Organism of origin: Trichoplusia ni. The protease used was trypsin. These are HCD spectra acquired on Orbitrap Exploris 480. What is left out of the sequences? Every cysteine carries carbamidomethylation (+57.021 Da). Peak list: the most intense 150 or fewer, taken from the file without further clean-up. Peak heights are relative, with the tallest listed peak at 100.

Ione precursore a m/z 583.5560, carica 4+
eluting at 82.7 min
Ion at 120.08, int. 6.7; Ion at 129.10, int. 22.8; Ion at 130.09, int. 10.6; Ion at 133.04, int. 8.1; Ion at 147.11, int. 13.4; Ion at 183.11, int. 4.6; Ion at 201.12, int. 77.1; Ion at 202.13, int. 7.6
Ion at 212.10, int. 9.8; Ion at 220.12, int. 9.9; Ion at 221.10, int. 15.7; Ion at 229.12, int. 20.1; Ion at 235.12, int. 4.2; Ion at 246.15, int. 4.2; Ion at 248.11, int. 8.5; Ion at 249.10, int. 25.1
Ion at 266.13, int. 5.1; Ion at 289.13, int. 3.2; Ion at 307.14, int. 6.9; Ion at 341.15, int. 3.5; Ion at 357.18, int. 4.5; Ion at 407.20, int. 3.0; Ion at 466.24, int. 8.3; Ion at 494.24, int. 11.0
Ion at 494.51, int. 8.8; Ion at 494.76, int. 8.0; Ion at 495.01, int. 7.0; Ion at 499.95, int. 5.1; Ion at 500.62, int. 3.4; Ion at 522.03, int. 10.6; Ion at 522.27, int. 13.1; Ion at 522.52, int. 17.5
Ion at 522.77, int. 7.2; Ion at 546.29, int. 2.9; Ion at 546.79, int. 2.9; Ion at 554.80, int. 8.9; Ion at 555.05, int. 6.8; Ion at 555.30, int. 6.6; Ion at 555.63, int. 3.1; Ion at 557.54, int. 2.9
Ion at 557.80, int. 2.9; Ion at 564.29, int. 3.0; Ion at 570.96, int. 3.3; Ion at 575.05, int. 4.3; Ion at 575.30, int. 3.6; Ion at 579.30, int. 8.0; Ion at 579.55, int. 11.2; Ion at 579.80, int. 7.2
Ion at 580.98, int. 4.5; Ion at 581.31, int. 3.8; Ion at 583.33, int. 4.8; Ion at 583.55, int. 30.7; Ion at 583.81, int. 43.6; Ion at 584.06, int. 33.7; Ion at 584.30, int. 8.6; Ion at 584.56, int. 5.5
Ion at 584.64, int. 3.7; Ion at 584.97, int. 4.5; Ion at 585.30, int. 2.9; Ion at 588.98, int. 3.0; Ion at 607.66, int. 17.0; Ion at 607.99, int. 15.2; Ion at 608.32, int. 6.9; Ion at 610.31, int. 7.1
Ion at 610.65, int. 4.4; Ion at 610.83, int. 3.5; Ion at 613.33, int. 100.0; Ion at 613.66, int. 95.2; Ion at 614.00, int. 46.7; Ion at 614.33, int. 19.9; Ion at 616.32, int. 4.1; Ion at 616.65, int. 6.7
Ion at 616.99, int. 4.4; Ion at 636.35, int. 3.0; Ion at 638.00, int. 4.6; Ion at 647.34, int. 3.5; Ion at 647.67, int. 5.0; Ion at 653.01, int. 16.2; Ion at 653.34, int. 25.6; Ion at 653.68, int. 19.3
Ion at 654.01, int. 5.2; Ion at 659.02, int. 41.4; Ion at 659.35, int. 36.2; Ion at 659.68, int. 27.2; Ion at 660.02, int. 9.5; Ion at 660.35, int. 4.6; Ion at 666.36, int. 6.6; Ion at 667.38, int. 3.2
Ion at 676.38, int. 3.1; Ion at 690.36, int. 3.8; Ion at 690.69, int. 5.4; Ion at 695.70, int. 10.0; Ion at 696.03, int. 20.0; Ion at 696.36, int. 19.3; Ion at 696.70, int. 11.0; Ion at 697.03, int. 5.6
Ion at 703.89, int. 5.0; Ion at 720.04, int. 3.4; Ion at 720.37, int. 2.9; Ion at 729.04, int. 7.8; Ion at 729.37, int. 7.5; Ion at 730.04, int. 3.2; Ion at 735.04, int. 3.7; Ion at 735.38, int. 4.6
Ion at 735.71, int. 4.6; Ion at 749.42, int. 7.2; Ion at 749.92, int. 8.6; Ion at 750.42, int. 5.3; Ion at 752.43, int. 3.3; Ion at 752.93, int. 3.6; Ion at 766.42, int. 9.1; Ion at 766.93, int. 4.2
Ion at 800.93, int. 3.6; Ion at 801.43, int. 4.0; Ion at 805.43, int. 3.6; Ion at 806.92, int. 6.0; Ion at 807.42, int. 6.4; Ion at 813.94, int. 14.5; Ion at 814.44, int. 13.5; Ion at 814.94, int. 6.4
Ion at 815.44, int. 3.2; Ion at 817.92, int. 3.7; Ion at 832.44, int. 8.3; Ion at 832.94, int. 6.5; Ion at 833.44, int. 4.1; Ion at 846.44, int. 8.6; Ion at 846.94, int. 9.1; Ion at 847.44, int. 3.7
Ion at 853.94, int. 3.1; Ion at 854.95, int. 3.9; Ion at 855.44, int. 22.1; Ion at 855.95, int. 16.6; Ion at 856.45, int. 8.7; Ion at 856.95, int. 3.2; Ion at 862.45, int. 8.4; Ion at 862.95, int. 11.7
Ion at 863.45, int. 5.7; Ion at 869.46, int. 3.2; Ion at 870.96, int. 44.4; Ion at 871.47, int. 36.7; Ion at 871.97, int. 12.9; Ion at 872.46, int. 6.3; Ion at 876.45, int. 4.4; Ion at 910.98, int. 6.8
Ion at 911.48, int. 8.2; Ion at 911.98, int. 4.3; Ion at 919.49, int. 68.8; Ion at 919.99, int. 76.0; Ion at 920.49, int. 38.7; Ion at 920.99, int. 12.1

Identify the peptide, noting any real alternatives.
DLQHPNEFIRGSTLRFLCK
How sure: 0.99

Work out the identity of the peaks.
y15^3 at 613.33, y15^3 isotope at 613.66, a2 at 201.12, y15^2 isotope at 919.99, y15^2 at 919.49, y15^3 2nd isotope at 614.00, y14^2 at 870.96, precursor^4 isotope at 583.81, y16^3 at 659.02, y15^2 2nd isotope at 920.49, y14^2 isotope at 871.47, y16^3 isotope at 659.35, precursor^4 2nd isotope at 584.06, precursor^4 at 583.55, y16^3 2nd isotope at 659.68, y1-18 at 129.10, b2 at 229.12, y15^3 3rd isotope at 614.33, y13^2 at 813.94, y13^2 isotope at 814.44, y1 at 147.11, y14^2 2nd isotope at 871.97, y15^2 3rd isotope at 920.99, y14-17^2 isotope at 862.95, precursor-17^4 isotope at 579.55, b4 at 494.24, y1-17 at 130.09, PN internal at 212.10, y16^3 3rd isotope at 660.02, y18^4 at 554.80, y16^4 at 494.51, y12^2 isotope at 749.92, precursor^4 3rd isotope at 584.30, y14-17^2 at 862.45, a4 at 466.24, y15-17^2 isotope at 911.48, immonium C(cam) at 133.04, y16^4 isotope at 494.76, precursor-17^4 at 579.30, b18^3 at 729.04, a2 isotope at 202.13, b18^3 isotope at 729.37, precursor-17^4 2nd isotope at 579.80, y12^2 at 749.42, y16^4 2nd isotope at 495.01, y2 at 307.14, y15-17^2 at 910.98, y18^4 isotope at 555.05, immonium F at 120.08, y18^4 2nd isotope at 555.30, y13^2 2nd isotope at 814.94, y14^2 3rd isotope at 872.46, y14-17^2 2nd isotope at 863.45, y12^2 2nd isotope at 750.42, y12^3 at 499.95, QH internal at 266.13, b16^3 at 638.00, b3 at 357.18, y14^3 at 580.98, y15-17^2 2nd isotope at 911.98, HP internal at 235.12, y14^3 isotope at 581.31, y13-17^2 at 805.43, PNE internal at 341.15, y10-17^2 at 610.83, y13^2 3rd isotope at 815.44, y2-18 at 289.13, y11-17^2 at 667.38